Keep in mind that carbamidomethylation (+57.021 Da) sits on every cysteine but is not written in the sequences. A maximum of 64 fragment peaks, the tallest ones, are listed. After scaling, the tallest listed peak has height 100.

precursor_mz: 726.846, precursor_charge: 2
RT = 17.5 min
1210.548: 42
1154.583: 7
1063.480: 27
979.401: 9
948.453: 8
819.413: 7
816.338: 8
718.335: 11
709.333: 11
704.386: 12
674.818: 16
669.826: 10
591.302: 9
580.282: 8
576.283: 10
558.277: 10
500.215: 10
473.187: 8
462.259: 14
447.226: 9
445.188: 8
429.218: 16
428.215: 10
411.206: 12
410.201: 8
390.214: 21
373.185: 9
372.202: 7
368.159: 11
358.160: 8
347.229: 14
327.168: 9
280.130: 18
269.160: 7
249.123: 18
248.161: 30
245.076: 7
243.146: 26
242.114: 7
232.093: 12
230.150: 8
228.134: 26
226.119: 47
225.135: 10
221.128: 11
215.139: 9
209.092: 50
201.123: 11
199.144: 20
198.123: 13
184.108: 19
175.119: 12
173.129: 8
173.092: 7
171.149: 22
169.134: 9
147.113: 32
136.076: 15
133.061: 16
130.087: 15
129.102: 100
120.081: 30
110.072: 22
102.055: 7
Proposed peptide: NKFDEDLEDVTK [0.99]
PTMs: none
Formula: C62H97N15O25
Calculated mass: 1451.6780 Da
Backbone bonds with an ion: 11 of 11
Stretches of unproven order: none
Assigned peaks: imm E (102.055) | imm F (120.081) | y1-H2O (129.102) | y1-NH3 (130.087) | y1 (147.113) | b2-H2O (225.135) | b2-NH3 (226.119) | y2-H2O (230.150) | b2 (243.146) | y2 (248.161) | y3 (347.229) | int. EDL (358.160) | b3-H2O (372.202) | b3-NH3 (373.185) | b3 (390.214) | y4 (462.259) | int. DEDL (473.187) | y5 (591.302) | y11++ (669.826) | y6 (704.386) | prec-NH3++ (718.335) | y7 (819.413) | y8 (948.453) | y9 (1063.480) | y10 (1210.548)

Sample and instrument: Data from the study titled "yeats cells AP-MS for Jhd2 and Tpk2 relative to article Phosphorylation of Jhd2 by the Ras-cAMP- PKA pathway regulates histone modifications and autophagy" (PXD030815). Source organism: Saccharomyces cerevisiae. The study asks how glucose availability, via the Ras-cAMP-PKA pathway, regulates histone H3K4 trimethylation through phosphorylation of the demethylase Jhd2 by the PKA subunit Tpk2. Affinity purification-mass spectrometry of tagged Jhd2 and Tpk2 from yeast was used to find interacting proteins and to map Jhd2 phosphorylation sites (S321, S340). Sample conditions: material: affinity-purified protein complexes from cell lysate; medium: YPD rich medium; time: grown to OD600 1.0; extract: anti-FLAG or IgG bead affinity purification, on-bead trypsin digest. Protein cleavage by trypsin. The measurements used Q Exactive HF as the mass spectrometer and HCD for fragmentation.